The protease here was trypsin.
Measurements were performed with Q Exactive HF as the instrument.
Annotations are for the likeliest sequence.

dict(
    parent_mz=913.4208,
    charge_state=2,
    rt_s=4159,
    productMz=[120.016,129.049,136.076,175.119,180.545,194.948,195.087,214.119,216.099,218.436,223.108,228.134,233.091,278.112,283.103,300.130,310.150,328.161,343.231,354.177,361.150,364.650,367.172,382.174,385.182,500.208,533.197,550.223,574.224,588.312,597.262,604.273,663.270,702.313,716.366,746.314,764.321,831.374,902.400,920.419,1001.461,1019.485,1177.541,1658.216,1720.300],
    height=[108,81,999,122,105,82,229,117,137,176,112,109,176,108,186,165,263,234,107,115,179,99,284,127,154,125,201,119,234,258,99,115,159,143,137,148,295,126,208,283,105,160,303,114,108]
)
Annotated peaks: 328.161 y3 +HTA, 385.182 y4 +G, 500.208 y5 +D, 663.270 y6 +Y, 764.321 y7 +T, 920.419 y9 +GV, 1019.485 y10 +V, 1177.541 y12 +SA, 550.223 b5, 310.150 y3-H2O, 367.172 y4-H2O, 746.314 y7-H2O, 902.400 y9-H2O, 1001.461 y10-H2O, 233.091 b2-H2O, 361.150 b3-H2O, 533.197 b5-NH3, 223.108 a2, 195.087 internal-GH, 214.119 internal-NV, 216.099 internal-SQ, 228.134 internal-AVG, 300.130 internal-QGN, 136.076 immonium Y
Candidate: YSQGNVSAVGVTYDGHTA [confident]
Modifications: none; Error: -0.4 ppm; Intensity explained: 66%; Bond coverage: 9 of 17